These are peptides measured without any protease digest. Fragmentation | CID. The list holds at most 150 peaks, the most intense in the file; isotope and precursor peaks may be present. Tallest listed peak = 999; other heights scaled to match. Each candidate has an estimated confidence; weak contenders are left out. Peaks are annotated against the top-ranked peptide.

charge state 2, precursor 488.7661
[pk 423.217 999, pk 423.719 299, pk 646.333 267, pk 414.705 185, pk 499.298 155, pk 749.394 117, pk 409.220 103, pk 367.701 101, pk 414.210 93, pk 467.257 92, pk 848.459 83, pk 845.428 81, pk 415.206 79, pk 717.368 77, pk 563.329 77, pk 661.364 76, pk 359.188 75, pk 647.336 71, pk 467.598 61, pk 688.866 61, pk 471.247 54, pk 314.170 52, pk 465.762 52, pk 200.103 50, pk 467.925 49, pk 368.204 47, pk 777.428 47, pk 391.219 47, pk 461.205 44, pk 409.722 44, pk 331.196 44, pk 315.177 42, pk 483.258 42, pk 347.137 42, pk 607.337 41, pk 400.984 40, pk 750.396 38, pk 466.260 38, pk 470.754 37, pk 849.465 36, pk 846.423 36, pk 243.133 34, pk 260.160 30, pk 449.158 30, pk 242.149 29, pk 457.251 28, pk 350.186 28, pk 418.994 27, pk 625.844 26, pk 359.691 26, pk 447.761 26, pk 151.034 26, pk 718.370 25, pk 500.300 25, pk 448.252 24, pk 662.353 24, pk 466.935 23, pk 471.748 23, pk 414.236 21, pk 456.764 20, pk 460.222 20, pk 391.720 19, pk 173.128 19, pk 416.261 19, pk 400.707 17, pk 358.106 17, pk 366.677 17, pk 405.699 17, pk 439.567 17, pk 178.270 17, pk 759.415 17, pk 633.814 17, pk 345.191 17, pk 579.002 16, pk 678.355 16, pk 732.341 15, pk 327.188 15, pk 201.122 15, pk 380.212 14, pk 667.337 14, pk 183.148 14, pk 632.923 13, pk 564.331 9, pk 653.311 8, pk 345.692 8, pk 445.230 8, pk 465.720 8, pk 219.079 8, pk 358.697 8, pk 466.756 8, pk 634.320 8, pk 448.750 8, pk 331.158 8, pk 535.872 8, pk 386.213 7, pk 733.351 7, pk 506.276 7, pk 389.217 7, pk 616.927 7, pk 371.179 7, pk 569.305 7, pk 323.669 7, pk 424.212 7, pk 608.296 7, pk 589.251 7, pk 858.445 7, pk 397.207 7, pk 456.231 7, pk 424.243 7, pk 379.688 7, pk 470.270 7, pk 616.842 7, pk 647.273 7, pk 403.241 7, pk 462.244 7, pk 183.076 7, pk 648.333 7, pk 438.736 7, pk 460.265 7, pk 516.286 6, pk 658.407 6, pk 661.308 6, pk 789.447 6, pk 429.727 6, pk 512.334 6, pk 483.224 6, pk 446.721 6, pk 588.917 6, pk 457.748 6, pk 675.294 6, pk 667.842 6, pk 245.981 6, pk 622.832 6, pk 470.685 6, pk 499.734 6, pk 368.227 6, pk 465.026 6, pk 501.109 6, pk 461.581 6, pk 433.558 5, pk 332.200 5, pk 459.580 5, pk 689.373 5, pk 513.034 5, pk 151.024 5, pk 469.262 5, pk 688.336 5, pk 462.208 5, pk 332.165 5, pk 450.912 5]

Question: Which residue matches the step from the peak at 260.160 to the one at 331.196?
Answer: The gap is 71.036, which matches alanine (A), residue mass 71.037.

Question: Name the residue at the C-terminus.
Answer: Leucine or isoleucine, i.e. L/I.

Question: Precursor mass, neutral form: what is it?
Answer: Neutral mass: 975.518 Da; formula: (m/z − 1.00728) × 2.

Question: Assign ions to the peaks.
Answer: 260.160 -> y2, 331.196 -> y3, 662.353 -> y6, 315.177 -> b3, 386.213 -> b4, 499.298 -> b5, 646.333 -> b6, 323.669 -> b6(2+), 717.368 -> b7, 359.188 -> b7(2+), 845.428 -> b8, 423.217 -> b8(2+), 242.149 -> y2-H2O, 243.133 -> y2-NH3, 314.170 -> y3-NH3, 414.236 -> y4-CH4SO, 460.222 -> y4-H2O, 461.205 -> y4-NH3, 350.186 -> b7-H2O(2+), 414.210 -> b8-H2O(2+), 414.705 -> b8-NH3(2+), 689.373 -> a7, 456.764 -> parent-CH4SO(2+), 200.103 -> int AQ, 219.079 -> int M(ox)A, 332.165 -> int AIM(ox), 347.137 -> int M(ox)AQ, 332.200 -> y3+i, 359.691 -> b7(2+)+i, 415.206 -> b8-NH3(2+)+i, 423.719 -> b8(2+)+i, 462.208 -> y4-NH3+i, 500.300 -> b5+i, 647.336 -> b6+i, 648.333 -> b6+2i, 718.370 -> b7+i

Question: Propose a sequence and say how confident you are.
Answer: SARAIM(ox)AQL 99%

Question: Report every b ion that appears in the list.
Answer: b3, b4, b5, b6, b7 and b8.